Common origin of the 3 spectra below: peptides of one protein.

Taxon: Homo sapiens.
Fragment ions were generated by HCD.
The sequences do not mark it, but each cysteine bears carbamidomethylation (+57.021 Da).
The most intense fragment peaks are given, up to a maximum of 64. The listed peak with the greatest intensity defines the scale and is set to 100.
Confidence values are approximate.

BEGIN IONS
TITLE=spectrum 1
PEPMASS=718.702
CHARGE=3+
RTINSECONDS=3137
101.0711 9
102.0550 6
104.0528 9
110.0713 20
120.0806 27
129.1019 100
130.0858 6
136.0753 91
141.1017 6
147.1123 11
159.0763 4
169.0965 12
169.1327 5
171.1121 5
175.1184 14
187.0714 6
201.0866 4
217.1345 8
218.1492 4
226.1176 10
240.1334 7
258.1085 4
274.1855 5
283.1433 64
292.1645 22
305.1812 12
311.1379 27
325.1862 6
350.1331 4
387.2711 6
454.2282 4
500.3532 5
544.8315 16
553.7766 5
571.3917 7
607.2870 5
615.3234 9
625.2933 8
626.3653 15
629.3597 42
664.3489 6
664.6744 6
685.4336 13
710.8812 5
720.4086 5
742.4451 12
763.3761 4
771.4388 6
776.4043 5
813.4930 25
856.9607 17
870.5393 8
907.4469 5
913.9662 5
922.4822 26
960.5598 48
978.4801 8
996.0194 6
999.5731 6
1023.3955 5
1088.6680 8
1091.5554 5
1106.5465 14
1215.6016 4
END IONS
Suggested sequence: YFMGDKDGQLEKLPQVSAK (confidence 99%)
Assigned peaks:
| m/z | ion |
|---|---|
| 101.0711 | Q immonium |
| 102.0550 | E immonium |
| 104.0528 | M immonium |
| 120.0806 | F immonium |
| 129.1019 | y1-18 |
| 130.0858 | y1-17 |
| 136.0753 | Y immonium |
| 147.1123 | y1 |
| 159.0763 | int(SA) |
| 218.1492 | y2 |
| 226.1176 | int(PQ) |
| 283.1433 | a2 |
| 305.1812 | y3 |
| 311.1379 | b2 |
| 325.1862 | int(PQV) |
| 615.3234 | y17^3 |
| 629.3597 | y6 |
| 664.3489 | y18^3 |
| 742.4451 | y7 |
| 763.3761 | b13^2 |
| 856.9607 | y16^2 |
| 870.5393 | y8 |
| 913.9662 | y17-17^2 |
| 922.4822 | y17^2 |
| 996.0194 | y18^2 |
| 999.5731 | y9 |

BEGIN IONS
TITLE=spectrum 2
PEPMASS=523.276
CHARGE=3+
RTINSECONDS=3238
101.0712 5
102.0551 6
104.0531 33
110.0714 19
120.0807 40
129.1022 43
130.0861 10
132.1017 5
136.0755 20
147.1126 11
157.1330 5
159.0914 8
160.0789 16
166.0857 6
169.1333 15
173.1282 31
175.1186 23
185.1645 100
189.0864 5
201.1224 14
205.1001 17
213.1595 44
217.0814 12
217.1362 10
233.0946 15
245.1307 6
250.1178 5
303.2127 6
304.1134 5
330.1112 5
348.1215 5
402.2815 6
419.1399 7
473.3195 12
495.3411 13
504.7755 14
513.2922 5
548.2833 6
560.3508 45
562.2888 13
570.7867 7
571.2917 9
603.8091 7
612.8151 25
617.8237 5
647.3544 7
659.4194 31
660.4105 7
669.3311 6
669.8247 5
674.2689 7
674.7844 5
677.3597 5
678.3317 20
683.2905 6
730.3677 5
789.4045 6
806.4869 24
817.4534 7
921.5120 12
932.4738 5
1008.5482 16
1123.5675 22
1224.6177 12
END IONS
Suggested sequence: VLMTDSDFVSAVKR (confidence 99%)
Assigned peaks:
| m/z | ion |
|---|---|
| 104.0531 | M immonium |
| 120.0807 | F immonium |
| 175.1186 | y1 |
| 185.1645 | a2 |
| 189.0864 | int(TD-28) |
| 205.1001 | int(MT-28) |
| 213.1595 | b2 |
| 217.0814 | int(TD) |
| 217.1362 | int(LM-28) |
| 233.0946 | int(MT) |
| 245.1307 | int(LM) |
| 303.2127 | y2 |
| 304.1134 | int(TDS) |
| 330.1112 | int(MTD-18) |
| 348.1215 | int(MTD) |
| 402.2815 | y3 |
| 419.1399 | int(TDSD) |
| 473.3195 | y4 |
| 504.7755 | y9^2 |
| 560.3508 | y5 |
| 562.2888 | y10^2 |
| 603.8091 | y11-18^2 |
| 612.8151 | y11^2 |
| 659.4194 | y6 |
| 669.3311 | y12-18^2 |
| 669.8247 | y12-17^2 |
| 678.3317 | y12^2 |
| 806.4869 | y7 |
| 921.5120 | y8 |
| 1008.5482 | y9 |
| 1123.5675 | y10 |
| 1224.6177 | y11 |

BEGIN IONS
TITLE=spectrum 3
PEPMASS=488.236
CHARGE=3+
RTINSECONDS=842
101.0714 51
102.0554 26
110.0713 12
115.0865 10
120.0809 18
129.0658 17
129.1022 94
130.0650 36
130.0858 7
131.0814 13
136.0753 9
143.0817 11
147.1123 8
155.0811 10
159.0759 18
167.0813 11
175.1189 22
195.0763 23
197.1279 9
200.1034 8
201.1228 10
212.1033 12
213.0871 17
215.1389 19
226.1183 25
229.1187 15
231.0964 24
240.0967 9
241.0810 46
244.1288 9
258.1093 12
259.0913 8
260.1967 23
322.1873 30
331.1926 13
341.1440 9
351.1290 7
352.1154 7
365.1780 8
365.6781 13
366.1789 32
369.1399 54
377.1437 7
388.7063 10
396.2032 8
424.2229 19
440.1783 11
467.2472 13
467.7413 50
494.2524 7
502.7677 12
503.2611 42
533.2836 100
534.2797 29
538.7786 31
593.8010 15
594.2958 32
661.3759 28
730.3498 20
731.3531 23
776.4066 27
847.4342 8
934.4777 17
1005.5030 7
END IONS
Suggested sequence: EEQAASAN[Deamidated]KPNFR (confidence 99%)
Assigned peaks:
| m/z | ion |
|---|---|
| 101.0714 | Q immonium |
| 102.0554 | a1 |
| 115.0865 | int(AA-28) |
| 120.0809 | F immonium |
| 131.0814 | int(AS-28) |
| 143.0817 | int(AA) |
| 159.0759 | int(AS) |
| 175.1189 | y1 |
| 200.1034 | int(QA) |
| 212.1033 | int(PN) |
| 231.0964 | a2 |
| 240.0967 | int(EQ-18) |
| 241.0810 | b2-18 |
| 244.1288 | int(N[Deamidated]K) |
| 258.1093 | int(EQ) |
| 259.0913 | b2 |
| 322.1873 | y2 |
| 331.1926 | y5^2 |
| 369.1399 | b3-18 |
| 388.7063 | y6^2 |
| 424.2229 | y7^2 |
| 440.1783 | b4-18 |
| 467.7413 | y8^2 |
| 494.2524 | y9-18^2 |
| 503.2611 | y9^2 |
| 533.2836 | y4 |
| 538.7786 | y10^2 |
| 593.8010 | y11-18^2 |
| 594.2958 | y11-17^2 |
| 661.3759 | y5 |
| 776.4066 | y6 |
| 847.4342 | y7 |
| 934.4777 | y8 |
| 1005.5030 | y9 |

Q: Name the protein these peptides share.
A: A-kinase anchor protein 4 (AKAP4, Q5JQC9).

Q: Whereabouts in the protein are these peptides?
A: VLMTDSDFVSAVKR (396-409), EEQAASANKPNFR (725-737), YFMGDKDGQLEKLPQVSAK (792-810).

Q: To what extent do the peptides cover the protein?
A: Residue count: 46 covered of 854 total (5%).